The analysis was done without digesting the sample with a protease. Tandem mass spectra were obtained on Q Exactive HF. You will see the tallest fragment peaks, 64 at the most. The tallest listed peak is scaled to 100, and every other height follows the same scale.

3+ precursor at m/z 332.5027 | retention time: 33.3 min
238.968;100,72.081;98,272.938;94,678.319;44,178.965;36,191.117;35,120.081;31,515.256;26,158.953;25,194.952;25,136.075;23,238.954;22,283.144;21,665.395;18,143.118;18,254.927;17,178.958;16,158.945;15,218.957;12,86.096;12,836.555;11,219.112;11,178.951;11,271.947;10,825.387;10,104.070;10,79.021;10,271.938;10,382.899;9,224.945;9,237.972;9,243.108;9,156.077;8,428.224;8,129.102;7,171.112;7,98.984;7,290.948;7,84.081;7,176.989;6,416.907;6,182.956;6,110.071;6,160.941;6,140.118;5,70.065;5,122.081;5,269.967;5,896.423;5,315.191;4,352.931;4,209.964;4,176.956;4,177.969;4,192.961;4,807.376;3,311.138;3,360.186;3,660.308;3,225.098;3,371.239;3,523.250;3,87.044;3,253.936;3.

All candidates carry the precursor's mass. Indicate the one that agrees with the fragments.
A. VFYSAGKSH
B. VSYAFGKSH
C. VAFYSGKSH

The answer is C, VAFYSGKSH. Looking at matched b and y ions, we get 4 for A, 4 for B and 8 for C.

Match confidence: 99%
Peak labels: [(72.081, "imm(V)"), (84.081, "imm(K-NH3)"), (110.071, "imm(H)"), (120.081, "imm(F)"), (136.075, "imm(Y)"), (143.118, "a2"), (156.077, "y1"), (171.112, "b2"), (225.098, "y2-H2O"), (243.108, "y2"), (360.186, "SGKS internal"), (428.224, "y4"), (515.256, "y5"), (660.308, "y6-H2O"), (678.319, "y6"), (807.376, "y7-H2O"), (825.387, "y7"), (896.423, "y8")]